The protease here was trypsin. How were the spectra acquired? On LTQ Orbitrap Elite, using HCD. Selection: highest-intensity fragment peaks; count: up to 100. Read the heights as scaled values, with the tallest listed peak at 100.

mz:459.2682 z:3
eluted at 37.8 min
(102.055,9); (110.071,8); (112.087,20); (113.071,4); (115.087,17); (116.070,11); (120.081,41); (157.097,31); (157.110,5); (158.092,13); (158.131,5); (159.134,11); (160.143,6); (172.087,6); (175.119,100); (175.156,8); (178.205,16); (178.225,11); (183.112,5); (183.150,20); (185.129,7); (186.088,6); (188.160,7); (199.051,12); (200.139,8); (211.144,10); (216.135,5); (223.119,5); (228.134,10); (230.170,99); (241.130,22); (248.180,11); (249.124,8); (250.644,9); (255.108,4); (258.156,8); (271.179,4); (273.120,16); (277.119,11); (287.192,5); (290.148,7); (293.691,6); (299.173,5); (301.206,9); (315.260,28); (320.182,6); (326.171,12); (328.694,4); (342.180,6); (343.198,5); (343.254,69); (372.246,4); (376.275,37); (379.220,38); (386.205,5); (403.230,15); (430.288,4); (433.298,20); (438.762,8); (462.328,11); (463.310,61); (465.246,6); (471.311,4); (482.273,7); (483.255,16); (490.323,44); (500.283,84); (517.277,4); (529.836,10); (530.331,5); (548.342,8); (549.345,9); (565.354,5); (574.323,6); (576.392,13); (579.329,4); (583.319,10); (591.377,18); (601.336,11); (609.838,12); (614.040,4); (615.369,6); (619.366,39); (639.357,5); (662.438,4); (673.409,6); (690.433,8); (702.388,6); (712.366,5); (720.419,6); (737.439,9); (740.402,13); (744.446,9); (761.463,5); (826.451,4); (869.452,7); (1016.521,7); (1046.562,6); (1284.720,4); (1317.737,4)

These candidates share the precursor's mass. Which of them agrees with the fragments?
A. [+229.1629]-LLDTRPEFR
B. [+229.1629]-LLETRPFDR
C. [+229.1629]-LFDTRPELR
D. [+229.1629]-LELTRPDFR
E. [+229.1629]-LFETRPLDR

[+229.1629]-LFETRPLDR, option E.

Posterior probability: 0.99
Labelled peaks:
E immonium 102.055
R-17 immonium 112.087
F immonium 120.081
y1-18 157.110
y1-17 158.092
y1 175.119
int. PL-28 183.150
int. PL 211.144
tag ion 230.170
int. FE-28 249.124
y4^2+ 250.644
int. TR 258.156
y2-17 273.120
int. FE 277.119
y2 290.148
a1 315.260
y5-17^2+ 320.182
int. PLD 326.171
y5^2+ 328.694
b1 343.254
y6^2+ 379.220
y3-17 386.205
y3 403.230
b5^2+ 438.762
a2 462.328
y4-18 482.273
y4-17 483.255
b2 490.323
y4 500.283
y8^2+ 517.277
a3 591.377
b8^2+ 601.336
b3 619.366
y5-17 639.357
b4 720.419
y6-17 740.402
y7-17 869.452
y8-17 1016.521